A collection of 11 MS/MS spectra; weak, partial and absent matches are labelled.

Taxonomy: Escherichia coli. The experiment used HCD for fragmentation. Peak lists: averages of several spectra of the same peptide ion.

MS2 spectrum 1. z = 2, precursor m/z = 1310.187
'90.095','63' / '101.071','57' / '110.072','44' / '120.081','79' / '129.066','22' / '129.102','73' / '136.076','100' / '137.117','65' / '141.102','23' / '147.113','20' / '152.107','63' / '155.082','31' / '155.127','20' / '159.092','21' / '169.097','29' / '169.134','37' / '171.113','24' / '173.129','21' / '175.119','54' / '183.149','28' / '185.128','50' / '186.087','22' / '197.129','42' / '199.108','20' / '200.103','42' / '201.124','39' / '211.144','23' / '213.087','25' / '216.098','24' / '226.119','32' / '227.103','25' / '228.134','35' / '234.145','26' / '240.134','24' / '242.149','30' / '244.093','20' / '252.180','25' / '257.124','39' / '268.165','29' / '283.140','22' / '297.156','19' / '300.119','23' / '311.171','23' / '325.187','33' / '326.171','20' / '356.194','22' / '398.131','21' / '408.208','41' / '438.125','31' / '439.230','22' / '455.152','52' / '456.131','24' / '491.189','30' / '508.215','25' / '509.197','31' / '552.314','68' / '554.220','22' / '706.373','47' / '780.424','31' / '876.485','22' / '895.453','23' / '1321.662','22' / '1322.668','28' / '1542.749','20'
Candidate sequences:
1) AQGVQLTAK[Crotonyl]LGYPITDDLDIYTR	fairly confident
Backbone bonds with an ion: 9 of 22
Protein's organism: Escherichia coli
What each peak is: 175.119 y1, 439.230 y3, 552.314 y4, 780.424 y6, 895.453 y7, 1321.662 y11, 200.103 b2, 257.124 b3, 356.194 b4, 101.071 Imm-Q, 136.076 Imm-Y, 1322.668 y11 M+1

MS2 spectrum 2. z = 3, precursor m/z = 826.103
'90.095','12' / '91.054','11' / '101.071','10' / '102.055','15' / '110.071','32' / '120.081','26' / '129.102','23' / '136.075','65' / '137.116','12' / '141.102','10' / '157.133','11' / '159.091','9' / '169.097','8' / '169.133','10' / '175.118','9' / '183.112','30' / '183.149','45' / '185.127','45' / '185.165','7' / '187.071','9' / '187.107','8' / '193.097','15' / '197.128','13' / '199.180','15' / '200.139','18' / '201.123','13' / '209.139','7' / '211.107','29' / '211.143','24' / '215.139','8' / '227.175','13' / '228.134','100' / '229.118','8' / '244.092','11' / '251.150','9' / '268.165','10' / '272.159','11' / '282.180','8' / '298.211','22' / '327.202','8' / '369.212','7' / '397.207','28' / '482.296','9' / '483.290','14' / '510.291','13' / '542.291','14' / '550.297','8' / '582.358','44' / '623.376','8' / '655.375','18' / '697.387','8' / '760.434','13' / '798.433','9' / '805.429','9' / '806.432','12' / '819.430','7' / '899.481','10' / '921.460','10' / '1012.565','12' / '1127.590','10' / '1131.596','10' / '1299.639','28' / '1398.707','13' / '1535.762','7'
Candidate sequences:
1) LN[Deamidated]VPIGEILHVGDDLTTDVGGAIR[Deamidated]	tentative
What each peak is: 229.118 b2, 272.159 y2-NH3, 211.107 b2-H2O, 819.430 b8-H2O, 201.123 a2, 102.055 Imm-E, 110.071 Imm-H

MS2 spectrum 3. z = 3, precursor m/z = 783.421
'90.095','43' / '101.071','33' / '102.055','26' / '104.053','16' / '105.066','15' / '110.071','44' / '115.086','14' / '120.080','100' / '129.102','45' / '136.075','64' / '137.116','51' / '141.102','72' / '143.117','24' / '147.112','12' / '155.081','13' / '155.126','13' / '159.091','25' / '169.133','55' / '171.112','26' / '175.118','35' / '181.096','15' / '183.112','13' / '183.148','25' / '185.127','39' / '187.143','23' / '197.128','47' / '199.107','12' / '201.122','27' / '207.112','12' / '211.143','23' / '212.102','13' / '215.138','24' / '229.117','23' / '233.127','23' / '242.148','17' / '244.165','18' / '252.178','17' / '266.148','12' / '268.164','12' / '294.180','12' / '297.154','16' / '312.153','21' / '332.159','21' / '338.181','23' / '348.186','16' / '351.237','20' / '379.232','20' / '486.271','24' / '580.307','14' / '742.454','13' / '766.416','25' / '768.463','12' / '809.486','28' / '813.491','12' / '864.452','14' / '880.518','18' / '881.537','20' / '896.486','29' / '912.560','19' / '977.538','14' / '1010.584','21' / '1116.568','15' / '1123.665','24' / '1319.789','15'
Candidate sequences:
1) RLPTIIDAPAQEF[Deamidated]ATIYVSGGK	tentative
2) TPPQFLYHGTASRFLDEIKK	doubtful
More than one peptide fits the precursor and some of the fragments.
What each peak is for the first candidate: 147.112 y1, 348.186 y4, 809.486 b7, 880.518 b8, 129.102 y1-H2O, 297.154 y6-NH3++, 252.178 b2-H2O, 175.118 b3-H2O++, 580.307 b11-NH3++, 101.071 Imm-Q, 102.055 Imm-E, 120.080 Imm-F, 136.075 Imm-Y

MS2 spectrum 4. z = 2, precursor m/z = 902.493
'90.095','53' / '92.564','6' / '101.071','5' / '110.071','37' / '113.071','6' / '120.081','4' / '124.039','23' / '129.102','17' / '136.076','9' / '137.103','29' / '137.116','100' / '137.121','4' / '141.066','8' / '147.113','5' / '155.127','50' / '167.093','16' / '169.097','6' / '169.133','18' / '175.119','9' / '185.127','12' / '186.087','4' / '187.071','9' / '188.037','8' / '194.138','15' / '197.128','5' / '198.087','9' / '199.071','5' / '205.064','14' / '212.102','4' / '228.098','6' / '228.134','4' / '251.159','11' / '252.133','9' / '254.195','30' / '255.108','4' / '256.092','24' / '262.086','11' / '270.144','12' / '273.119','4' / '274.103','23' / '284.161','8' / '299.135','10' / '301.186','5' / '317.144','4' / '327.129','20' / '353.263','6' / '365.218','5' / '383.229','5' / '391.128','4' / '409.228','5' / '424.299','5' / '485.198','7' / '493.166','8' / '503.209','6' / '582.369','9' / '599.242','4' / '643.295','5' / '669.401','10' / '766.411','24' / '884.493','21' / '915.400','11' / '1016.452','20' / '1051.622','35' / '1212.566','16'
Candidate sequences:
1) GDTAGTGGK[Label:13C(6)15N(2)]PATLSTGAVVK[Label:13C(6)15N(2)]	fairly confident
Backbone bonds with an ion: 9 of 19
Protein's organism: Escherichia coli
What each peak is: 155.127 y1, 254.195 y2, 353.263 y3, 424.299 y4, 582.369 y6, 669.401 y7, 1051.622 y11, 274.103 b3, 503.209 b6, 137.116 y1-H2O, 256.092 b3-H2O, 327.129 b4-H2O, 485.198 b6-H2O, 599.242 b8-H2O, 228.134 GAV internal, 251.159 GGK[Label:13C(6)15N(2)] internal, 252.133 PAT-H2O internal, 270.144 PAT internal, 273.119 GTGG internal, 317.144 STGA internal, 383.229 PATL internal

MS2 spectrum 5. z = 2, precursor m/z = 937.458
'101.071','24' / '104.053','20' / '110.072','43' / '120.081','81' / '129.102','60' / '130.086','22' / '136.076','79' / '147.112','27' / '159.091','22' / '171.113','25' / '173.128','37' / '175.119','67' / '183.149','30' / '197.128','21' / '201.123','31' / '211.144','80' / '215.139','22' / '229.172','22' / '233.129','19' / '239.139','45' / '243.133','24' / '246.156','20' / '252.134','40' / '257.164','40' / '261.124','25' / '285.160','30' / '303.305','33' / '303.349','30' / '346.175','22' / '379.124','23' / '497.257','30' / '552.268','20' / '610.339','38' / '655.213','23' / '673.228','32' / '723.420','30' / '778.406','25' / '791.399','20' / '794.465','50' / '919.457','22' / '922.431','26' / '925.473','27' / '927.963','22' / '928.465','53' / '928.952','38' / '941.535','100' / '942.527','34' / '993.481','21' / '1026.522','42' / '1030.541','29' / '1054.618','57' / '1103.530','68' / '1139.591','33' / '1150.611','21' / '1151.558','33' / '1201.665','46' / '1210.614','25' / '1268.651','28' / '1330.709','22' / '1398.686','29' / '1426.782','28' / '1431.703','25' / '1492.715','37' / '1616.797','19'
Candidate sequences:
1) [Acetyl]-EQDEEFIFALLNHAR	confident
Backbone bonds with an ion: 10 of 14
Protein's organism: Escherichia coli
What each peak is: 175.119 y1, 246.156 y2, 497.257 y4, 610.339 y5, 723.420 y6, 794.465 y7, 941.535 y8, 1054.618 y9, 1201.665 y10, 1330.709 y11, 673.228 b5, 655.213 b5-H2O, 928.465 prec-H2O++, 928.952 prec-NH3++, 101.071 Imm-Q, 110.072 Imm-H, 120.081 Imm-F, 942.527 y8 M+1

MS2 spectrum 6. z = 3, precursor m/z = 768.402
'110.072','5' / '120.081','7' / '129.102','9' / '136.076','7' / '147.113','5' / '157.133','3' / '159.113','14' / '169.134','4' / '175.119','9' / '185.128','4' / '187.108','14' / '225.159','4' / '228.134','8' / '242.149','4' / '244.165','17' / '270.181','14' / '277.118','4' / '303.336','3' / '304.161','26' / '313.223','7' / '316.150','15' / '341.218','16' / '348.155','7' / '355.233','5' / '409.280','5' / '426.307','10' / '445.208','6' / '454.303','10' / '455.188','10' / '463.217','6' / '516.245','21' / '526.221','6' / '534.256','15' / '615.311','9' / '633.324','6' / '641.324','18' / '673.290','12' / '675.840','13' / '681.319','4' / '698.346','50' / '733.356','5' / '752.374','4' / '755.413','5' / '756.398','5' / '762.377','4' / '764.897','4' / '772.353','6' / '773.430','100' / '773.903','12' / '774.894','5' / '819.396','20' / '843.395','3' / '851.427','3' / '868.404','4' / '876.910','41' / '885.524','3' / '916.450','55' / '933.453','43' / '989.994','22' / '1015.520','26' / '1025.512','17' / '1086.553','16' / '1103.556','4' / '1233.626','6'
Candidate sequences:
1) DVADLLKSVEFAVFAGPANDPK	fairly confident
Backbone bonds with an ion: 9 of 21
Protein's organism: Escherichia coli
What each peak is: 147.113 y1, 244.165 y2, 641.324 y6, 698.346 y7, 916.450 y9, 1015.520 y10, 1086.553 y11, 1233.626 y12, 774.894 y15++, 129.102 y1-H2O, 681.319 y7-NH3, 187.108 a2, 316.150 SVE internal, 348.155 EFA internal, 463.217 SVEF internal, 120.081 Imm-F

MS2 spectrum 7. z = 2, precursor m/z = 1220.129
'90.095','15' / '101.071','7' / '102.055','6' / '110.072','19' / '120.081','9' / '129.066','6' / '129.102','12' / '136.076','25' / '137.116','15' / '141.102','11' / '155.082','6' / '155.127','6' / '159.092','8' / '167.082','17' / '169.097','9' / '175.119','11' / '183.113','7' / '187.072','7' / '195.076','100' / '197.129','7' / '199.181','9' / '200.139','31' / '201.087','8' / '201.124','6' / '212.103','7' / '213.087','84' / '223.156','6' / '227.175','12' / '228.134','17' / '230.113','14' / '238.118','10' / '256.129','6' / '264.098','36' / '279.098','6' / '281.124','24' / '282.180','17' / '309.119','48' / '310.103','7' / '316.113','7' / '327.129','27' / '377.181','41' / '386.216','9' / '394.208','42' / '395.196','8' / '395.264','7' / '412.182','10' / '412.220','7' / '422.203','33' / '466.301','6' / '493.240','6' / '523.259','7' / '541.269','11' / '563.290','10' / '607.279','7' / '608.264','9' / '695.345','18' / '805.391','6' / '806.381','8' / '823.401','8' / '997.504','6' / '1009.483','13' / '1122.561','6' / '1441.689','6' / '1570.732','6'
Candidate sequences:
1) LLVNTGSLAESTQQSGYSHAIPR[Label:13C(6)15N(4)]	fairly confident
Backbone bonds with an ion: 5 of 22
Protein's organism: Escherichia coli
What each peak is: 282.180 y2, 395.264 y3, 466.301 y4, 997.504 y9, 227.175 b2, 199.181 a2, 101.071 Imm-Q, 102.055 Imm-E, 110.072 Imm-H, 136.076 Imm-Y

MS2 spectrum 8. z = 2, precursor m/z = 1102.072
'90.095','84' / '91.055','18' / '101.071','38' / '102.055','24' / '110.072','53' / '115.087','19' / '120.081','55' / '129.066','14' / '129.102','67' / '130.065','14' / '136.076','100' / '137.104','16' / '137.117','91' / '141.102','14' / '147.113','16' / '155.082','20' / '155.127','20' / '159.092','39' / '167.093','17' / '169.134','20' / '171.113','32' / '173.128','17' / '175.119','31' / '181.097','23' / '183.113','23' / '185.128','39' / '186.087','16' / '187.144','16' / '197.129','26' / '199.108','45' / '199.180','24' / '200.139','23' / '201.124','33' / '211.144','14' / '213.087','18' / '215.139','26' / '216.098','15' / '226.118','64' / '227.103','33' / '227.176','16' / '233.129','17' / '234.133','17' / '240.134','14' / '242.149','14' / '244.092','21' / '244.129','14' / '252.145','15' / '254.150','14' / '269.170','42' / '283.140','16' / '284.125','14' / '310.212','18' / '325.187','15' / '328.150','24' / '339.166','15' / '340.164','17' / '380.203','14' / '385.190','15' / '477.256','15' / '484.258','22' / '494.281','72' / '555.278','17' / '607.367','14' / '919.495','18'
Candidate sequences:
1) TPELNLFK[Label:13C(6)15N(2)]ESWQDLPQNK[Label:13C(6)15N(2)]	fairly confident
Backbone bonds with an ion: 7 of 17
Protein's organism: Escherichia coli
What each peak is: 155.127 y1, 269.170 y2, 494.281 y4, 607.367 y5, 199.108 b2, 328.150 b3, 555.278 b5, 137.117 y1-H2O, 252.145 y2-NH3, 380.203 y3-NH3, 477.256 y4-NH3, 181.097 b2-H2O, 171.113 a2, 340.164 PQN internal, 101.071 Imm-Q, 102.055 Imm-E, 120.081 Imm-F, 159.092 Imm-W

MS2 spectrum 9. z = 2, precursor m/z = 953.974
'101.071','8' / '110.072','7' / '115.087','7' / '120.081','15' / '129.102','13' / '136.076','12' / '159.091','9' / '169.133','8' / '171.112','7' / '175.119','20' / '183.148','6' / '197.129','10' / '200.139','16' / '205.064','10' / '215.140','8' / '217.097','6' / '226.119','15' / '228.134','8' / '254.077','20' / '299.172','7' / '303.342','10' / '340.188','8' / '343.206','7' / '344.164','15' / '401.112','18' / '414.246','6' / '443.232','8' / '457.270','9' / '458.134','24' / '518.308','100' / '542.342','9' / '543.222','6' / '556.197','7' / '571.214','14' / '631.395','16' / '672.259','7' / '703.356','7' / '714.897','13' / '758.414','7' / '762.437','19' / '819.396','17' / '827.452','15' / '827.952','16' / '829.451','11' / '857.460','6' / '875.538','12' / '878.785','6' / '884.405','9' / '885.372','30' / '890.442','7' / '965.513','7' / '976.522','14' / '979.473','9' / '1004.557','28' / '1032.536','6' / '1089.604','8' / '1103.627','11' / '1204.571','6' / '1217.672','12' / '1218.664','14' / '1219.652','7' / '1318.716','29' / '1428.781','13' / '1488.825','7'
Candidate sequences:
1) [Acetyl]-NDM[Oxidation]GLTNVEIMIPFVR	confident
Backbone bonds with an ion: 9 of 15
Protein's organism: Escherichia coli
What each peak is: 175.119 y1, 518.308 y4, 631.395 y5, 762.437 y6, 1004.557 y8, 1103.627 y9, 1217.672 y10, 1318.716 y11, 1488.825 y13, 254.077 b2-H2O, 401.112 b3-H2O, 458.134 b4-H2O, 571.214 b5-H2O, 672.259 b6-H2O, 885.372 b8-H2O, 171.112 GL internal, 197.129 LT-H2O internal, 205.064 M[Oxidation]G internal, 215.140 LT internal, 120.081 Imm-F, 1218.664 y10 M+1, 1219.652 y10 M+2

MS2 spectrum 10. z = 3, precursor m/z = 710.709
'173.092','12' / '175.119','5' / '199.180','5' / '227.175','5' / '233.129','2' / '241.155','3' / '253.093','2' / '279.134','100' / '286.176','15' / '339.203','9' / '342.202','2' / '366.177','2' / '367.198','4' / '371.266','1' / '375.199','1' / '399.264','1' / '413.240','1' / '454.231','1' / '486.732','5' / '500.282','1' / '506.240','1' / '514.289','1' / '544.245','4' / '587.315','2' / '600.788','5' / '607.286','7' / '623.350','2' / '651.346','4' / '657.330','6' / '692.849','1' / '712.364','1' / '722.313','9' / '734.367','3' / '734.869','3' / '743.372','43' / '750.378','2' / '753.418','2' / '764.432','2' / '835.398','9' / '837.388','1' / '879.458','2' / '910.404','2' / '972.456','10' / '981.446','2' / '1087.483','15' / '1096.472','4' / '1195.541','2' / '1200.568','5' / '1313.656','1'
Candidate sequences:
1) ERPIGRLLVDAC[Carbamidomethyl]YSPVER	fairly confident
Backbone bonds with an ion: 8 of 17
Protein's organism: Escherichia coli
What each peak is: 175.119 y1, 500.282 y4, 587.315 y5, 750.378 y6, 910.404 y7, 981.446 y8, 1096.472 y9, 1195.541 y10, 366.177 b3-NH3

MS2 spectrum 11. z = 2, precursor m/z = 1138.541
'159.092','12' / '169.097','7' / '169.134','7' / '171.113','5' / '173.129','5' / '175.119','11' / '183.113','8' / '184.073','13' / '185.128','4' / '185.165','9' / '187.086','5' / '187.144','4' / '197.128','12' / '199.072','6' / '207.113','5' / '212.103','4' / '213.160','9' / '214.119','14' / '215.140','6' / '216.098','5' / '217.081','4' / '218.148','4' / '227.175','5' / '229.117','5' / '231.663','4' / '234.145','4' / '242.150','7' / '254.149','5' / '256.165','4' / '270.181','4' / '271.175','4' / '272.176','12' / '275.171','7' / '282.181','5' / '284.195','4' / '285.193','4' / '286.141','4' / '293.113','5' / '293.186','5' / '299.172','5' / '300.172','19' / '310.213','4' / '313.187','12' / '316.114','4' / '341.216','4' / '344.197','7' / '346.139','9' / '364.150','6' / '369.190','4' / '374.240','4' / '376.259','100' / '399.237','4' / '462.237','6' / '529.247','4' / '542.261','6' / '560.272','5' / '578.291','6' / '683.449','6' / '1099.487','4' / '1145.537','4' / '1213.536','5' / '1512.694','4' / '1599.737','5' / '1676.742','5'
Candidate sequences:
1) ESFLTVSGQ[Deamidated]LNGETYAC[Carbamidomethyl]ALSK	leaning
2) ESFLTVSGQLN[Deamidated]GETYAC[Carbamidomethyl]ALSK	doubtful
The site of the modification is ambiguous.
Protein's organism: Escherichia coli
What each peak is for the first candidate: 234.145 y2, 1099.487 y10, 1213.536 y11, 1512.694 y14, 1599.737 y15, 217.081 b2, 364.150 b3, 578.291 b5, 199.072 b2-H2O, 346.139 b3-H2O, 560.272 b5-H2O